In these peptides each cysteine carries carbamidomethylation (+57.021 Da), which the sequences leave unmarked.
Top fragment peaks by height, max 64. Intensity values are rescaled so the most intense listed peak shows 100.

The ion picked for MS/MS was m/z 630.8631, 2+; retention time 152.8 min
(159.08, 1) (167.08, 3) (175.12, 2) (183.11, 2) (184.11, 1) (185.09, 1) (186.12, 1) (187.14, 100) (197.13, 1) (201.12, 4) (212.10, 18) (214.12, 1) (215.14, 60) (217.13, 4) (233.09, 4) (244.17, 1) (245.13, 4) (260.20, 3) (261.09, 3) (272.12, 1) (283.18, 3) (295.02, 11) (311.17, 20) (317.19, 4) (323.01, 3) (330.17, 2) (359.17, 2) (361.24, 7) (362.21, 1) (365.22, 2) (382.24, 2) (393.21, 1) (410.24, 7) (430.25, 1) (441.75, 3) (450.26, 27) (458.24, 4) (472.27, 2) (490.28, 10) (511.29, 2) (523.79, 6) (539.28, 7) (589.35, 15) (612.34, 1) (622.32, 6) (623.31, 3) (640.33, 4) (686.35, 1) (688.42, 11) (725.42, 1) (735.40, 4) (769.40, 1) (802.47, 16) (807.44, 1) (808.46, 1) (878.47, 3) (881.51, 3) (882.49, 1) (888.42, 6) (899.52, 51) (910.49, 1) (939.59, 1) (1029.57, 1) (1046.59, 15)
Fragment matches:
- 260.20: y2
- 361.24: y3
- 490.28: y4
- 589.35: y5
- 688.42: y6
- 802.47: y7
- 899.52: y8
- 450.26: y8 2+
- 1046.59: y9
- 523.79: y9 2+
- 215.14: b2
- 362.21: b3
- 472.27: y4-H2O
- 881.51: y8-H2O
- 882.49: y8-NH3
- 441.75: y8-NH3 2+
- 1029.57: y9-NH3
- 197.13: b2-H2O
- 187.14: a2
- 184.11: internal-PN-CO
- 186.12: internal-NV-CO
- 212.10: internal-PN
- 214.12: internal-NV
- 217.13: internal-FP-CO
- 245.13: internal-FP
- 311.17: internal-PNV
- 330.17: internal-VET
- 359.17: internal-FPN
- 410.24: internal-PNVV
- 458.24: internal-FPNV
- 539.28: internal-PNVVE
- 640.33: internal-PNVVET
Shortlist:
1. TLFPNVVETLK [0.99]
Modified residues: none
Intensity explained: 83%
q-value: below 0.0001
Protein match: Thiazole synthase (thiG, Q9I6B4)
Observed mass: 1259.712 Da

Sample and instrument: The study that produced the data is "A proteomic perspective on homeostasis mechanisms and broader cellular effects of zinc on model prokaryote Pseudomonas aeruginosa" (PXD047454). Organism: Pseudomonas aeruginosa PAO1. Recorded for this sample: material: cells; medium: M9 minimal medium; time: 16 h (mid-log phase). Digest: trypsin. Mass spectrometer used: Q Exactive.